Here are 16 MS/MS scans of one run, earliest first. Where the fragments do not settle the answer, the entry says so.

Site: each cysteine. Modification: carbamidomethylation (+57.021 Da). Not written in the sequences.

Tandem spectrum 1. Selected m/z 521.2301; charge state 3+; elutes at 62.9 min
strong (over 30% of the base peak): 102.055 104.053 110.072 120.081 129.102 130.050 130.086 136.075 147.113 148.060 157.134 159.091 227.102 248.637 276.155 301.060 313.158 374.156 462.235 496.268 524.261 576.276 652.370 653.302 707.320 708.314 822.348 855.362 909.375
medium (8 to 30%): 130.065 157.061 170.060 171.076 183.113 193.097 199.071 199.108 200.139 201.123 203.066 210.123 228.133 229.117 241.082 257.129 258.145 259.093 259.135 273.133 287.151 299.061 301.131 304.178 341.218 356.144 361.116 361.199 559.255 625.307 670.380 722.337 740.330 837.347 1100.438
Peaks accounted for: imm. E at 102.055, imm. M at 104.053, imm. F at 120.081, y1-H2O at 129.102, y1-NH3 at 130.086, imm. Y at 136.075, y1 at 147.113, imm. W at 159.091, int(SD) at 203.066, y2-H2O at 258.145, int(NW-CO) at 273.133, y2 at 276.155, b2-NH3 at 287.151, int(NW) at 301.131, b2 at 304.178, int(DMN) at 361.116, b3 at 361.199, y3 at 462.235, a4 at 496.268, b4 at 524.261, y4-NH3 at 559.255, y4 at 576.276, a5 at 625.307, b5 at 653.302, y5 at 707.320, b6 at 740.330, y6 at 822.348, b7-H2O at 837.347, b7 at 855.362, y7 at 909.375, b9 at 1100.438
Rank 1: FRGYESDMNWEK
Conf.: 0.99
Molecular formula: C69H96N18O22S
Precursor error: +1.1 ppm
Backbone bonds with an ion: 10 of 11
Neutral mass: 1560.668 Da

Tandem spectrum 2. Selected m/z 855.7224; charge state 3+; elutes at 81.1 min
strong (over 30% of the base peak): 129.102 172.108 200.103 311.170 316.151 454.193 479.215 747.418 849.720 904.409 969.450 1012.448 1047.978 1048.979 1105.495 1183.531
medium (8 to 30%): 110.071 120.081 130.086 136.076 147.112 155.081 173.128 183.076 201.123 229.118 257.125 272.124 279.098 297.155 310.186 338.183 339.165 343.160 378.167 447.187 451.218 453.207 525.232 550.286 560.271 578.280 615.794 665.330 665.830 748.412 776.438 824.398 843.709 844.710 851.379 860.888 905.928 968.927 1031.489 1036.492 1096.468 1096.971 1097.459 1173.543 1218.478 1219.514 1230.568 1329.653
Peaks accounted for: imm. H at 110.071, imm. F at 120.081, y1-H2O at 129.102, y1-NH3 at 130.086, y1 at 147.112, a2 at 172.108, b2-NH3 at 183.076, b2 at 200.103, b3 at 257.125, int(GVD) at 272.124, b4-H2O at 338.183, b4-NH3 at 339.165, int(AGVD) at 343.160, b5-H2O at 453.207, b5-NH3 at 454.193, b6-NH3 at 525.232, y10-H2O++ at 578.280, y11++ at 615.794, y12++ at 665.330, y12++ iso1 at 665.830, y6 at 747.418, precursor-H2O+++ at 849.720, y15++ at 860.888, y16++ at 904.409, y17++ at 968.927, y18++ at 1012.448, y9 at 1036.492, y19++ at 1047.978, y20-H2O++ at 1096.468, y20-NH3++ at 1096.971, y20++ at 1105.495, y22++ at 1183.531, b12-H2O at 1218.478, y11 at 1230.568, y12 at 1329.653
Rank 1: QAGVDASESFEDVGHSSDAREMLK
Conf.: 0.99
Molecular formula: C105H165N31O42S
Precursor error: +0.2 ppm
Backbone bonds with an ion: 13 of 23
Neutral mass: 2564.145 Da

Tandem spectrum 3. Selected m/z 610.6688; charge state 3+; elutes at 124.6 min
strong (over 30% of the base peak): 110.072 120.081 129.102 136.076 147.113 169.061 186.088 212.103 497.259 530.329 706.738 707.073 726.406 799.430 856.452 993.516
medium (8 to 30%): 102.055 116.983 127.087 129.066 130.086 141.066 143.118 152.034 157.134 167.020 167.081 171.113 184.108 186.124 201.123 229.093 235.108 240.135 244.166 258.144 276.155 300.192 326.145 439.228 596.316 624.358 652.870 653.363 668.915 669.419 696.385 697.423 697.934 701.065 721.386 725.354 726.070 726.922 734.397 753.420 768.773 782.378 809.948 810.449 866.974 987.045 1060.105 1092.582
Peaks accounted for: imm. E at 102.055, imm. H at 110.072, a2 at 184.108, b2 at 212.103, int(SLV) at 300.192, b3 at 326.145, b4 at 439.228, y9++ at 497.259, y4 at 530.329, y12++ at 652.870, y13++ at 696.385, b7-NH3 at 721.386, y7 at 799.430, y15++ at 809.948, y15++ iso1 at 810.449, y8 at 856.452, y16++ at 866.974, y9 at 993.516, y10 at 1092.582
Rank 1: PNNLSLVVHGPGDLRLE
Conf.: 0.99
Molecular formula: C80H132N24O25
Precursor error: +2.7 ppm
Backbone bonds with an ion: 10 of 16
Neutral mass: 1828.985 Da

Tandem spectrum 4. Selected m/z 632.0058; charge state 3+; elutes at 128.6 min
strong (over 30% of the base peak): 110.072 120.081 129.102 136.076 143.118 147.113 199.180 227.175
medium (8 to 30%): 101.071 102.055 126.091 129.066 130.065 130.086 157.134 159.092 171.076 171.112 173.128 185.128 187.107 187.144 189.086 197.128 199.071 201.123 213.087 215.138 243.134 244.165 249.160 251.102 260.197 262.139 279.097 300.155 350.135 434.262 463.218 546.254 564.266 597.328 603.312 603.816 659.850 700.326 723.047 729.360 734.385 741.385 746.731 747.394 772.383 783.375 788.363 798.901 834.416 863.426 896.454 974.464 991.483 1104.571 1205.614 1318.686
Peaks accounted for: imm. Q at 101.071, imm. E at 102.055, imm. H at 110.072, y1-H2O at 129.102, y1-NH3 at 130.086, imm. Y at 136.076, y1 at 147.113, int(LA-CO) at 157.134, int(SL-CO) at 173.128, int(LA) at 185.128, int(LT-CO) at 187.144, int(LT-H2O) at 197.128, a2 at 199.180, int(SL) at 201.123, int(LT) at 215.138, b2 at 227.175, int(YS) at 251.102, y2 at 260.197, int(DY) at 279.097, int(LAD) at 300.155, int(ADY) at 350.135, y4 at 434.262, int(LADY) at 463.218, y5 at 597.328, y10++ at 603.312, y10++ iso1 at 603.816, y11++ at 659.850, y6 at 734.385, y12++ at 741.385, y13++ at 798.901, y14++ at 834.416, y7 at 863.426, y8-NH3 at 974.464, y8 at 991.483, y9 at 1104.571, y10 at 1205.614, y11 at 1318.686
Rank 1: ILADYLTLQEHYSSLK
Conf.: 0.99
Molecular formula: C87H136N20O27
Precursor error: +3.8 ppm
Backbone bonds with an ion: 13 of 15
Neutral mass: 1892.996 Da

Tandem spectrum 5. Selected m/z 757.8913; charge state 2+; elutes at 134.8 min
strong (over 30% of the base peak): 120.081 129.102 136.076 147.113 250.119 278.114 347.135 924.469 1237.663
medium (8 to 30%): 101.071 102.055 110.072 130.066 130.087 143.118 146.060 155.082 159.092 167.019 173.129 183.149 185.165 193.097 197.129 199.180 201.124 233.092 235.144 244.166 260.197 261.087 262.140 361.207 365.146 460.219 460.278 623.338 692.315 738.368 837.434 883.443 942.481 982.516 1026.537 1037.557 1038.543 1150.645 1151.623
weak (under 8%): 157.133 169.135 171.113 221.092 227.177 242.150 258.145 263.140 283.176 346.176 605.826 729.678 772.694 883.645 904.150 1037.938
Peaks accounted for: y1-H2O at 129.102, y1-NH3 at 130.087, imm. Y at 136.076, y1 at 147.113, int(SL-CO) at 173.129, int(LL-CO) at 199.180, int(SL) at 201.124, int(LL) at 227.177, int(YV-CO) at 235.144, a2 at 250.119, b2-NH3 at 261.087, y2 at 262.140, int(YV) at 263.140, b2 at 278.114, b3-H2O at 347.135, y3 at 361.207, b3 at 365.146, b4-H2O at 460.219, y4 at 460.278, y5 at 623.338, y6 at 738.368, y7 at 837.434, y8 at 924.469, y9 at 1037.557, y10 at 1150.645, y11 at 1237.663
Rank 1: NYSLLSVDYVVDK
Conf.: 0.99
Molecular formula: C69H107N15O23
Precursor error: +1.1 ppm
Backbone bonds with an ion: 11 of 12
Neutral mass: 1513.768 Da

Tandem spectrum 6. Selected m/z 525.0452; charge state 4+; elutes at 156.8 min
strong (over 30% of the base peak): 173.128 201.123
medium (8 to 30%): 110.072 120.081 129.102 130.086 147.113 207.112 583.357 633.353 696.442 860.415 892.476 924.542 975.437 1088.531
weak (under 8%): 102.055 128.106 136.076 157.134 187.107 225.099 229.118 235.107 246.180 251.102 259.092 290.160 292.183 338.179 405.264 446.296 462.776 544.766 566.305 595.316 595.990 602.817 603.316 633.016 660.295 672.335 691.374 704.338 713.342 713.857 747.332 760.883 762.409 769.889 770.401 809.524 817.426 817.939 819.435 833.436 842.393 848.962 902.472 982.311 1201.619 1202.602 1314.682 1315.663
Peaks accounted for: imm. E at 102.055, imm. H at 110.072, y1-H2O at 129.102, y1-NH3 at 130.086, y1 at 147.113, a2 at 173.128, b2 at 201.123, int(HS) at 225.099, int(ID) at 229.118, y2 at 246.180, y5++ at 292.183, int(LHS) at 338.179, y7++ at 405.264, y4 at 446.296, y8++ at 462.776, y15+++ at 566.305, y5 at 583.357, y16+++ at 595.316, y17+++ at 633.016, y17+++ iso1 at 633.353, y6 at 696.442, y7 at 809.524, b15-H2O++ at 817.426, b15-NH3++ at 817.939, y15++ at 848.962, y16++ at 892.476, b8 at 902.472, y8 at 924.542
Rank 1: SLLSTDREASIDILHSIVK
Conf.: 0.99
Molecular formula: C91H157N25O31
Precursor error: +1.9 ppm
Backbone bonds with an ion: 11 of 18
Neutral mass: 2096.152 Da

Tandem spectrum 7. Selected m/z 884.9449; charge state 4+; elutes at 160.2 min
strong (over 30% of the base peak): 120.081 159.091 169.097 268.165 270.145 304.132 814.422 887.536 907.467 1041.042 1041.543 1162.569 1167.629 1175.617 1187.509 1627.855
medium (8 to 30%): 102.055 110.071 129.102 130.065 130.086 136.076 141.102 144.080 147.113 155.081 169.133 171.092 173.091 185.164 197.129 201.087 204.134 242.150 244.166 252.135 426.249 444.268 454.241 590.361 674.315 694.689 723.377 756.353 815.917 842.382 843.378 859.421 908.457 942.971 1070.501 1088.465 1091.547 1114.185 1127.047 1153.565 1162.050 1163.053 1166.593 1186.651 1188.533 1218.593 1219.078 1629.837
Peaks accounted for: imm. E at 102.055, y1-H2O at 129.102, y1-NH3 at 130.086, y1 at 147.113, b2-H2O at 155.081, imm. W at 159.091, b2 at 173.091, int(PAT-H2O) at 252.135, int(VPA) at 268.165, int(PAT) at 270.145, y8++ at 444.268, int(PVAW) at 454.241, y5 at 590.361, b6 at 674.315, y15++ at 814.422, y8 at 887.536, y16++ at 907.467, y17++ at 942.971, y19++ at 1041.042, y19++ iso1 at 1041.543, b10 at 1088.465, y22-H2O++ at 1166.593, y22++ at 1175.617, y11 at 1186.651, y15 at 1627.855
Rank 1: ATSDWLNAN[Deamidated]NVPATPVAWPSQEGQNPSLSSIRK
Conf.: 0.25
Other candidates: ATSDWLNANN[Deamidated]VPATPVAWPSQEGQNPSLSSIRK - 0.25; ATSDWLNANNVPATPVAWPSQEGQNPSLSSIRK at M+1 - 0.20; ATSDWLN[Deamidated]ANNVPATPVAWPSQEGQNPSLSSIRK - 0.20
Neutral mass: 3535.750 Da

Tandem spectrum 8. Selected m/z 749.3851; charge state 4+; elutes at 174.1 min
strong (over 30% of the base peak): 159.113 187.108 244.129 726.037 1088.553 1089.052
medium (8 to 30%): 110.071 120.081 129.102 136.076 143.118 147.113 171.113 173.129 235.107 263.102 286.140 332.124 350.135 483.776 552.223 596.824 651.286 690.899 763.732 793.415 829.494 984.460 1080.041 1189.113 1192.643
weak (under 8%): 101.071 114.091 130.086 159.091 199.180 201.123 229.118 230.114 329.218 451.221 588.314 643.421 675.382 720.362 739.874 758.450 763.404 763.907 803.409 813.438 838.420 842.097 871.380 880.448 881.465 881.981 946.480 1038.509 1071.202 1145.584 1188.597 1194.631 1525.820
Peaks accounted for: imm. H at 110.071, imm. F at 120.081, y1-H2O at 129.102, y1-NH3 at 130.086, imm. Y at 136.076, int(GL-CO) at 143.118, y1 at 147.113, a2 at 159.113, int(GL) at 171.113, int(SL-CO) at 173.129, b2 at 187.108, int(SL) at 201.123, int(LD) at 229.118, int(FS) at 235.107, b3 at 244.129, int(DF) at 263.102, int(GLD) at 286.140, int(DFS-H2O) at 332.124, int(DFS) at 350.135, y8++ at 483.776, int(PGMEH) at 552.223, y10-NH3++ at 588.314, y10++ at 596.824, y5 at 643.421, y19+++ at 726.037, y6 at 758.450, y13++ at 763.404, y20+++ at 763.732, y13++ iso1 at 763.907, y7 at 829.494, y15++ at 881.465, y19-NH3++ at 1080.041, y19++ at 1088.553, y19++ iso1 at 1089.052, y21++ at 1188.597, y10 at 1192.643, y13 at 1525.820
Rank 1: SVGLDFSLPGMEHVYGIPEHADNLRLK
Conf.: 0.99
Molecular formula: C134H208N36O40S
Precursor error: +1.5 ppm
Backbone bonds with an ion: 13 of 26
Neutral mass: 2993.511 Da

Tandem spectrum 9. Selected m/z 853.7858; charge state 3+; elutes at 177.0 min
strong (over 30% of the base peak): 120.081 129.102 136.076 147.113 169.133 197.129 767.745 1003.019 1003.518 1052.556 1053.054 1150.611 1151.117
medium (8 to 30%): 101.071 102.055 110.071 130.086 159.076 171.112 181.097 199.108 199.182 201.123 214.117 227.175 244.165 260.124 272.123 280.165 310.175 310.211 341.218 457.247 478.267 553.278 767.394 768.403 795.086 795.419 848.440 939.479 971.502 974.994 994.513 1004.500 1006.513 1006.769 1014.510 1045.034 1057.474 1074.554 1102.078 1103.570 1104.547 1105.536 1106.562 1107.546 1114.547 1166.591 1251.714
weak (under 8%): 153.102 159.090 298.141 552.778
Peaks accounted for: imm. E at 102.055, y1-H2O at 129.102, y1-NH3 at 130.086, imm. Y at 136.076, y1 at 147.113, b2 at 159.076, int(VGG) at 214.117, b3 at 260.124, y2 at 310.175, y17-NH3++ at 994.513, y17++ at 1003.019, y17++ iso1 at 1003.518, y18++ at 1052.556, y18++ iso1 at 1053.054, y19++ at 1102.078, y20++ at 1150.611, y20++ iso1 at 1151.117
Rank 1: TGTPVVGGLTYREGLYITEEIYK
Conf.: 0.90
Molecular formula: C117H183N27O37
Precursor error: +3.4 ppm
Backbone bonds with an ion: 7 of 22
Neutral mass: 2558.336 Da

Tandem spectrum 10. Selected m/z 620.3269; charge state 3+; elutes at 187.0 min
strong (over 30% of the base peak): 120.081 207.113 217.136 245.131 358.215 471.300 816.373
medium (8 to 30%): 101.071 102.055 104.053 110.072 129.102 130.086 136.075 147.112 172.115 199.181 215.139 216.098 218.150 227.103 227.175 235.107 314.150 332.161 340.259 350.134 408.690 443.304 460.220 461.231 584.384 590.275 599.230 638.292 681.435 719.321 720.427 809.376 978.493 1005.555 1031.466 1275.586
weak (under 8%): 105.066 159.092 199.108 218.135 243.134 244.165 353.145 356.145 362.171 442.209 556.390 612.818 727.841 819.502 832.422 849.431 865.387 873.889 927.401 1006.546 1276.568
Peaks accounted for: imm. Q at 101.071, imm. E at 102.055, imm. M at 104.053, imm. F at 120.081, y1-H2O at 129.102, y1-NH3 at 130.086, y1 at 147.112, int(PE-CO) at 199.108, int(IL-CO) at 199.181, int(FS-CO) at 207.113, int(SQ) at 216.098, a2 at 217.136, y2 at 218.150, int(PE) at 227.103, int(IL) at 227.175, int(FS) at 235.107, b2 at 245.131, int(PFS-H2O) at 314.150, int(PFS) at 332.161, int(ILL) at 340.259, int(PEE) at 356.145, b3 at 358.215, y7++ at 408.690, a4 at 443.304, int(PFSQ) at 460.220, y4 at 461.231, b4 at 471.300, a5 at 556.390, b5 at 584.384, y5 at 590.275, int(PEEQD) at 599.230, y11++ at 638.292, b6 at 681.435, y6 at 719.321, y7 at 816.373, y8-NH3 at 927.401, y9 at 1031.466, y11 at 1275.586
Rank 1: MILLLPFSQPEEQDAK
Conf.: 0.99
Molecular formula: C84H135N19O26S
Precursor error: +2.3 ppm
Backbone bonds with an ion: 12 of 15
Neutral mass: 1857.959 Da

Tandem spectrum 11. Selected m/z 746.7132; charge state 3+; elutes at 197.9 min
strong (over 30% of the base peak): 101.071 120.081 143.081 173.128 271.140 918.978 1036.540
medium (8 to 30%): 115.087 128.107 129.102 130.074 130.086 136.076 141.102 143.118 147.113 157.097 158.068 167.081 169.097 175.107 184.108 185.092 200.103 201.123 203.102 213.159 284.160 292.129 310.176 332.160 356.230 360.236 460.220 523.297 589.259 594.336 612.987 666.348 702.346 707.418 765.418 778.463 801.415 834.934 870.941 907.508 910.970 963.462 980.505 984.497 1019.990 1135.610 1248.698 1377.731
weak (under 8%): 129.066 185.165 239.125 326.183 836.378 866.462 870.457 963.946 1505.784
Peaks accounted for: imm. Q at 101.071, a2 at 115.087, y1-H2O at 129.102, y1-NH3 at 130.086, imm. Y at 136.076, int(PA-CO) at 141.102, b2 at 143.081, y1 at 147.113, int(PA) at 169.097, int(LV-CO) at 185.165, int(AQ) at 200.103, int(LV) at 213.159, b3 at 271.140, int(YQ) at 292.129, int(PAY) at 332.160, y3 at 360.236, int(PAYQ) at 460.220, y4 at 523.297, int(PAYQE) at 589.259, y5 at 594.336, int(PAYQEL) at 702.346, y6 at 707.418, y7 at 778.463, y14++ at 834.934, y15++ at 870.457, y8 at 907.508, y16++ at 918.978, y17++ at 984.497, y9 at 1036.540, y10 at 1135.610, y11 at 1248.698, y12 at 1377.731, y13 at 1505.784
Rank 1: AAQMPAYQELVEEAIAYGRK
Conf.: 0.99
Molecular formula: C99H156N26O31S
Precursor error: +1.2 ppm
Backbone bonds with an ion: 17 of 19
Neutral mass: 2237.118 Da

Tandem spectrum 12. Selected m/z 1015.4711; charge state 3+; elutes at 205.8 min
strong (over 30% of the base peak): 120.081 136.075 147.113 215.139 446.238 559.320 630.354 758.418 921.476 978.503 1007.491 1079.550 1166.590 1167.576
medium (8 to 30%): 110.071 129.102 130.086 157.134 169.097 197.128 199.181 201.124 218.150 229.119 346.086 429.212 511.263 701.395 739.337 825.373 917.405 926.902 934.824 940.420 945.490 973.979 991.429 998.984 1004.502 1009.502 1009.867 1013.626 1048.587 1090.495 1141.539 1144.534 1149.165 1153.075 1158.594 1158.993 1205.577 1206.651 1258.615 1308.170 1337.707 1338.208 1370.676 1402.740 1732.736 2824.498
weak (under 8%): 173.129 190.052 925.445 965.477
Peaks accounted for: imm. F at 120.081, y1-H2O at 129.102, y1-NH3 at 130.086, imm. Y at 136.075, y1 at 147.113, y2-NH3 at 201.124, y2 at 218.150, y4-NH3 at 429.212, y4 at 446.238, y5 at 559.320, y6 at 630.354, y7 at 701.395, y8 at 758.418, y9 at 921.476, y10 at 978.503, y11 at 1079.550, y12 at 1166.590, y14 at 1370.676
Rank 1: [Carbamyl]-DDDANLERVCLLGCGFSTGYGAAINNAK
Conf.: 0.90
Molecular formula: C126H198N38O46S2
Precursor error: +5.0 ppm
Backbone bonds with an ion: 12 of 27
Neutral mass: 3043.391 Da

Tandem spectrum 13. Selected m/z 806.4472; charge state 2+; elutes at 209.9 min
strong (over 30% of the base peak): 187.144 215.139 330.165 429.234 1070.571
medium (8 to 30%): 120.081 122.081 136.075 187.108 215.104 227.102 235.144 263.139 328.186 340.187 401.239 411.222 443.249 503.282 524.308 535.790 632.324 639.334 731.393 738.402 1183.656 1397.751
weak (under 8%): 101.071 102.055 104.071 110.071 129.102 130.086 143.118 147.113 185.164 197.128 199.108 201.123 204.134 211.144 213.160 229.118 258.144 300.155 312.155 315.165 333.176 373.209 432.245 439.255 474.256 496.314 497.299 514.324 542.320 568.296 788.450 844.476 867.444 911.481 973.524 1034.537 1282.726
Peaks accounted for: imm. E at 102.055, y1-H2O at 129.102, y1-NH3 at 130.086, y1 at 147.113, int(VL-CO) at 185.164, y2-NH3 at 187.108, a2 at 187.144, b2-H2O at 197.128, int(PE-CO) at 199.108, int(ID-CO) at 201.123, y2 at 204.134, int(LP) at 211.144, int(VL) at 213.160, int(DV) at 215.104, b2 at 215.139, int(PE) at 227.102, int(ID) at 229.118, int(VEA) at 300.155, b3-H2O at 312.155, y3-H2O at 315.165, int(IDV) at 328.186, b3 at 330.165, y3 at 333.176, int(LPE) at 340.187, a4 at 401.239, b4-H2O at 411.222, b4 at 429.234, y4 at 432.245, int(VLPE) at 439.255, y5 at 503.282, a5 at 514.324, b5-H2O at 524.308, y10++ at 535.790, b5 at 542.320, int(PEIVE) at 568.296, y6 at 632.324, int(PEIVEA) at 639.334, y7 at 731.393, y8 at 844.476, y9 at 973.524, y10 at 1070.571, y11 at 1183.656, y12 at 1282.726, y13 at 1397.751
Rank 1: TIDVLPEIVEAVEGK
Conf.: 0.99
Molecular formula: C72H122N16O25
Precursor error: +1.9 ppm
Backbone bonds with an ion: 13 of 14
Neutral mass: 1610.880 Da

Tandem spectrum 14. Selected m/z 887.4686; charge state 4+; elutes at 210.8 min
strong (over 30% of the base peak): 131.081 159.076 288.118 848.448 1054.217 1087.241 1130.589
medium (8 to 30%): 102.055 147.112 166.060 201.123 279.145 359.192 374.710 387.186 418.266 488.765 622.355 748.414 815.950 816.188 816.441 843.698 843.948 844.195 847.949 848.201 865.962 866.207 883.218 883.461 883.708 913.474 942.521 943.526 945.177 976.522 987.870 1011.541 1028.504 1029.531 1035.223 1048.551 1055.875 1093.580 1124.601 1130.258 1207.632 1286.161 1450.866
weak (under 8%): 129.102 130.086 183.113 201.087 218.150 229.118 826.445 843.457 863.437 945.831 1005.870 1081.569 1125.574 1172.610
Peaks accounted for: imm. E at 102.055, y1-H2O at 129.102, y1-NH3 at 130.086, a2 at 131.081, y1 at 147.112, b2 at 159.076, int(TV-H2O) at 183.113, int(AE) at 201.087, int(TV) at 201.123, int(EV) at 229.118, b3 at 288.118, a4 at 359.192, y6++ at 374.710, b4 at 387.186, y8++ at 488.765, y6 at 748.414, y30++++ at 847.949, y30++++ iso1 at 848.201, y30++++ iso2 at 848.448, y7 at 863.437, precursor-NH3++++ at 883.218, y8 at 976.522, y25+++ at 987.870, y26+++ at 1011.541, y27+++ at 1035.223, y28+++ at 1054.217, y29+++ at 1087.241, y30+++ at 1130.258, y30+++ iso1 at 1130.589, b24++ at 1286.161
Rank 1: SAEVGAAETTLTELRRTVQSLEIDLDSMRNLK
Conf.: 0.90
Molecular formula: C148H256N44O54S
Precursor error: +2.6 ppm
Backbone bonds with an ion: 10 of 31
Neutral mass: 3545.845 Da

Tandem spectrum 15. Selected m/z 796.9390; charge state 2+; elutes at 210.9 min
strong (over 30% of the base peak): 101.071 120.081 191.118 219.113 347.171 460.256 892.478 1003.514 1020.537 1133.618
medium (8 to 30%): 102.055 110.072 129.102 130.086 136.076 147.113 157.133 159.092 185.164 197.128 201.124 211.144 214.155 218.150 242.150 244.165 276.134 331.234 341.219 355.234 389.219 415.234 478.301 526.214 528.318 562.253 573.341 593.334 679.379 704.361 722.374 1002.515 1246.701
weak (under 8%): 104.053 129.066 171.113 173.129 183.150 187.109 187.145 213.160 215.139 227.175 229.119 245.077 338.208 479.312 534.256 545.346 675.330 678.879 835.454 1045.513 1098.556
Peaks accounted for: imm. Q at 101.071, imm. E at 102.055, imm. F at 120.081, y1-H2O at 129.102, y1-NH3 at 130.086, y1 at 147.113, int(GL) at 171.113, a2 at 191.118, y2-NH3 at 201.124, int(QL-CO) at 214.155, y2 at 218.150, b2 at 219.113, int(LL) at 227.175, int(QL) at 242.150, int(ED) at 245.077, int(FQ) at 276.134, y3 at 331.234, b3 at 347.171, int(QLL) at 355.234, int(FQL) at 389.219, b4 at 460.256, y4 at 478.301, a5 at 545.346, b5 at 573.341, y5 at 593.334, y12-H2O++ at 678.879, y6-H2O at 704.361, y6 at 722.374, y7 at 835.454, y8 at 892.478, y9-NH3 at 1003.514, y9 at 1020.537, b10-NH3 at 1098.556, y10 at 1133.618, y11 at 1246.701
Rank 1: AFQLLQGLEDFIAK
Conf.: 0.99
Molecular formula: C75H117N17O21
Precursor error: +1.5 ppm
Backbone bonds with an ion: 12 of 13
Neutral mass: 1591.863 Da

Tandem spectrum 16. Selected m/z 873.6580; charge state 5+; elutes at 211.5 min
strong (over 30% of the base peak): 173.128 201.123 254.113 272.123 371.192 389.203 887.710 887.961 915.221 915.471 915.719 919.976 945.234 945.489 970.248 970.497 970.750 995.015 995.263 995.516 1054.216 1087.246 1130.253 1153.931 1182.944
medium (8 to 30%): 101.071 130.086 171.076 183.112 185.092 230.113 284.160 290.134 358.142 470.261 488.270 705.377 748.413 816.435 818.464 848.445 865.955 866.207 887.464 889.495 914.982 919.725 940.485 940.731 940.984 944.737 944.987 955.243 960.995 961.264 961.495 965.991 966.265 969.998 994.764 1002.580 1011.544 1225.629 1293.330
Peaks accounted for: imm. Q at 101.071, y1-NH3 at 130.086, b2-H2O at 171.076, b3-H2O at 272.123, b3 at 290.134, b4-H2O at 371.192, b4 at 389.203, b5-H2O at 470.261, b5 at 488.270, y6 at 748.413, y26+++ at 1011.544, b30+++ at 1054.216, y29+++ at 1087.246, b32+++ at 1130.253, y31+++ at 1153.931, y32+++ at 1182.944, y33+++ at 1225.629
Rank 1: STTVVTTQSAEVGAAETTLTELRRTVQSLEIDLDSMRNLK
Conf.: 0.90
Molecular formula: C182H315N53O68S
Precursor error: -0.1 ppm
Backbone bonds with an ion: 11 of 39
Neutral mass: 4363.254 Da
Likely also present: EVM[Oxidation]LDAALALAAEISSK (2+, m/z 874.46): y7 at 705.377, y8 at 818.464, y9 at 889.495, y10 at 1002.580

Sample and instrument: Organism of origin: Homo sapiens. Sample conditions: method: Q Exactive, LC-MS/MS. Fragmentation mode: HCD.